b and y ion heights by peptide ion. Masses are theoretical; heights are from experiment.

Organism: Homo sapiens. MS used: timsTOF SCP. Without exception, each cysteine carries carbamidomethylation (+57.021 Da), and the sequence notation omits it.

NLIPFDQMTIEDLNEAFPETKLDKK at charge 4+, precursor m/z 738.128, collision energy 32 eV
-----
1) (228.134, 587) <b2>
2) (341.218, 552) <b3>
3) (390.235, 468) <y3>
4) (438.271, 510) <b4>
5) (479.782, 566) <y8++>
6) (700.366, 719) <b6>
7) (710.378, 489) <y12++>
8) (732.461, 747) <y6>
9) (766.920, 321) <y13++>
10) (824.433, 740) <y14++>
11) (828.425, 251) <b7>
12) (888.954, 719) <y15++>
13) (945.496, 999) <y16++>
14) (958.557, 398) <y8>
15) (959.466, 370) <b8>
16) (996.020, 580) <y17++>
17) (1061.540, 657) <y18++>
18) (1125.570, 768) <y19++>
-----

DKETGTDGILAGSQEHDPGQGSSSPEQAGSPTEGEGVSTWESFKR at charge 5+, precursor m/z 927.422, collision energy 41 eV
-----
1) (244.129, 999) <b2>
2) (303.214, 52) <y2>
3) (373.172, 404) <b3>
4) (402.672, 566) <b8++>
5) (426.722, 329) <y6++>
6) (450.282, 421) <y3>
7) (459.214, 387) <b9++>
8) (474.219, 681) <b4>
9) (515.756, 670) <b10++>
10) (520.762, 704) <y8++>
11) (531.241, 335) <b5>
12) (537.314, 404) <y4>
13) (551.275, 462) <b11++>
14) (579.786, 543) <b12++>
15) (598.807, 647) <y10++>
16) (623.302, 595) <b13++>
17) (632.289, 58) <b6>
18) (666.357, 641) <y5>
19) (747.316, 52) <b7>
20) (751.852, 433) <b15++>
21) (804.337, 364) <b8>
22) (852.436, 341) <y6>
23) (855.410, 502) <y15++>
24) (877.895, 508) <b17++>
25) (898.926, 572) <y16++>
26) (917.421, 473) <b9>
27) (926.421, 173) <b18++>
28) (927.437, 618) <y17++>
29) (954.932, 635) <b19++>
30) (962.955, 519) <y18++>
31) (1018.961, 473) <b20++>
32) (1026.985, 635) <y19++>
33) (1040.516, 421) <y8>
34) (1090.988, 629) <b22++>
35) (1091.506, 462) <y20++>
36) (1134.504, 693) <b23++>
37) (1140.032, 901) <y21++>
38) (1158.564, 306) <b12>
39) (1178.020, 410) <b24++>
40) (1196.606, 485) <y10>
41) (1299.091, 450) <y25++>
42) (1325.648, 439) <y11>
43) (1355.097, 502) <b27++>
-----

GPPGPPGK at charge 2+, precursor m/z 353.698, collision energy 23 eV
-----
1) (301.187, 754) <y3>
2) (398.240, 455) <y4>
3) (455.261, 999) <y5>
4) (503.261, 809) <b6>
5) (552.314, 673) <y6>
-----

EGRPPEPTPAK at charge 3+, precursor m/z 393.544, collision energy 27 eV
-----
1) (218.150, 809) <y2>
2) (315.203, 836) <y3>
3) (343.172, 646) <b3>
4) (382.190, 999) <b7++>
5) (416.250, 482) <y4>
6) (440.225, 632) <b4>
7) (513.303, 496) <y5>
8) (537.278, 326) <b5>
9) (642.346, 320) <y6>
10) (666.321, 455) <b6>
11) (739.398, 530) <y7>
-----

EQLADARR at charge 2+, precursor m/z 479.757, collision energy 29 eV
-----
1) (258.108, 481) <b2>
2) (331.220, 486) <y2>
3) (371.193, 657) <b3>
4) (402.257, 999) <y3>
5) (517.284, 614) <y4>
6) (557.257, 294) <b5>
7) (588.321, 545) <y5>
8) (701.405, 486) <y6>
9) (784.395, 160) <b7>
10) (829.464, 144) <y7>
-----

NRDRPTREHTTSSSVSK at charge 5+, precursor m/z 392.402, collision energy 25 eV
-----
1) (234.145, 481) <y2>
2) (333.213, 805) <y3>
3) (386.178, 868) <b3>
4) (420.245, 999) <y4>
5) (507.277, 731) <y5>
6) (513.265, 606) <b8++>
7) (594.309, 861) <y6>
8) (632.319, 905) <b10++>
9) (1451.710, 56) <b12>
-----